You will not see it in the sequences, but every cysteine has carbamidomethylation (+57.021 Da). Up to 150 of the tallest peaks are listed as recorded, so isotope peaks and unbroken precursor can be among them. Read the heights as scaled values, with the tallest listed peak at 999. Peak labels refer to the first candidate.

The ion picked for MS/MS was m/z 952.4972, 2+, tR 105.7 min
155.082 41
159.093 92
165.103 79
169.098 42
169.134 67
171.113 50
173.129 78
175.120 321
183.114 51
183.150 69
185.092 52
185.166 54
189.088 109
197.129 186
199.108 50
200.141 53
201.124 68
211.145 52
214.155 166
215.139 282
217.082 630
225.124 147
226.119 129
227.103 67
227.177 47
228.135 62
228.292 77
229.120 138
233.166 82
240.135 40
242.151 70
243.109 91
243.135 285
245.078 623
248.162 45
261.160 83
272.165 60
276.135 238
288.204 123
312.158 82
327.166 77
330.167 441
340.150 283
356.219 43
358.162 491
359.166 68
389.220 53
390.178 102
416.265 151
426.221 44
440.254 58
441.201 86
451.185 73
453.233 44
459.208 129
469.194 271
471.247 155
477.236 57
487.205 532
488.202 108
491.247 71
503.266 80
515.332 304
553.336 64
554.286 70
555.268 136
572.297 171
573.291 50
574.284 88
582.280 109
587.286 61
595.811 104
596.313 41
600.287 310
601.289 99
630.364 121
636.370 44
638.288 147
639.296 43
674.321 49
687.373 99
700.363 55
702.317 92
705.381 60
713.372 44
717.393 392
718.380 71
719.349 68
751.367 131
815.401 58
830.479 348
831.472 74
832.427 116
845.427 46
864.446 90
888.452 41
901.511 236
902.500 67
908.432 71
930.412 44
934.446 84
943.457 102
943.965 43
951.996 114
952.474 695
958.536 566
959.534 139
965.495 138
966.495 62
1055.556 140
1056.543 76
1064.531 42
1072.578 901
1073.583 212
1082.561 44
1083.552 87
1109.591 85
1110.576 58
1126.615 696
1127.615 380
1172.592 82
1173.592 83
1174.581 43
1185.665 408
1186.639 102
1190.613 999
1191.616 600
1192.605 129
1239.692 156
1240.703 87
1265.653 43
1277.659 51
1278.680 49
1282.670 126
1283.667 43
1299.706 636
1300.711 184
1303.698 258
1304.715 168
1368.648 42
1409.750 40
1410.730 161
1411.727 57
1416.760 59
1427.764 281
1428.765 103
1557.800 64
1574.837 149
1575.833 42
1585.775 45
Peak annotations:
- y1, 175.12
- y2, 288.20
- y3, 416.27
- y4, 515.33
- y5, 630.36
- y6, 717.39
- y7, 830.48
- y8, 901.51
- y9, 958.54
- y10, 1072.58
- y11, 1185.67
- y12, 1299.71
- y13, 1427.76
- y14, 1574.84
- b2, 217.08
- b3, 330.17
- b4, 477.24
- b7, 832.43
- y6-NH3, 700.36
- y10-NH3, 1055.56
- y12-NH3, 1282.67
- y13-H2O, 1409.75
- y13-NH3, 1410.73
- y13-H2O++, 705.38
- y14-NH3, 1557.80
- b3-H2O, 312.16
- b5-H2O, 587.29
- b6-NH3, 702.32
- b7-NH3, 815.40
- a2, 189.09
- internal LS-CO, 173.13
- internal LS-H2O, 183.11
- internal NL-CO, 200.14
- internal LS, 201.12
- internal QL-CO, 214.16
- internal EI-CO, 215.14
- internal EI-H2O, 225.12
- internal NL, 228.14
- internal IF-CO, 233.17
- internal QL, 242.15
- internal QN, 243.11
- internal EI, 243.14
- internal IF, 261.16
- internal FQ, 276.14
- internal IFQ, 389.22
- internal FQN, 390.18
- internal IFQN, 503.27
- y9 M+1, 959.53
- y10 M+1, 1073.58
- y12-NH3 M+1, 1283.67
- y12 M+1, 1300.71
- y13-NH3 M+1, 1411.73
- y13 M+1, 1428.77
- y14 M+1, 1575.83
Candidate: SEIFQNLNGALSDVQLR
Chance of being right: 99%
Formula: C82H134N24O28 | Precursor mass error: -0.0 ppm | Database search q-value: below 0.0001 | Measured neutral mass: 1902.980 Da | Residues whose order the peaks leave open: S1-E2

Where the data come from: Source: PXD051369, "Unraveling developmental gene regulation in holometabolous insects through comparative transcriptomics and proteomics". Source species: Bombyx mori. The proteins had been digested by trypsin. Instrument and fragmentation method: Orbitrap Exploris 480, HCD.